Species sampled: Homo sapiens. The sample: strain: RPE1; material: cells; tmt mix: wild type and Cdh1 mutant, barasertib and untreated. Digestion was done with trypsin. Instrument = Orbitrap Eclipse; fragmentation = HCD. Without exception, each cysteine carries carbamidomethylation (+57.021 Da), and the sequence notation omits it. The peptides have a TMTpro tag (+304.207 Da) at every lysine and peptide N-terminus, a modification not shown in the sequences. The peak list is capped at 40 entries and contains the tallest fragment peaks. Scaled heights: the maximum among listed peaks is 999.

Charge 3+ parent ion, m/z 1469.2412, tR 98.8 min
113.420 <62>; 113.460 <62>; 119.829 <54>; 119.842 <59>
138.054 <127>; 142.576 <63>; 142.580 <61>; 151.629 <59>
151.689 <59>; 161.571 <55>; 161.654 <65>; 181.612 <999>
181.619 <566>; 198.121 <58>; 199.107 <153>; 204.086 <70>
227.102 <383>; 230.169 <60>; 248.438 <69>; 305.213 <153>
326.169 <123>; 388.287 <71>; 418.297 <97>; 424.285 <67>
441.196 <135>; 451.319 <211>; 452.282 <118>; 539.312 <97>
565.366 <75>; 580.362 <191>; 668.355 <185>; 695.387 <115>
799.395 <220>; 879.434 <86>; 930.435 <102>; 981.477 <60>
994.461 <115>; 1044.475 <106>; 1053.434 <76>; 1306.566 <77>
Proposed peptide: FSEMMNNM[Oxidation]GGDEDVDLPEVDGADDDS[Phospho]QDS[Phospho]DDEK (90%)
Modified residues: oxidation on M8, phosphorylation on S26 and phosphorylation on S29; Error: +2.0 ppm; Explained intensity: 36%; Bonds covered: 9 of 32; Protein match: Prostaglandin E synthase 3 (PTGES3, Q15185); Order not fixed by the main ion series: N7-D30
Peak assignments: 305.213 -> cleaved tag, 326.169 -> int. DLP, 424.285 -> a1, 441.196 -> int. PEVD, 451.319 -> y1, 452.282 -> b1, 539.312 -> b2, 580.362 -> y2, 668.355 -> b3, 695.387 -> y3, 799.395 -> b4, 879.434 -> y5-H3PO4, 930.435 -> b5, 994.461 -> y6-H3PO4, 1044.475 -> b6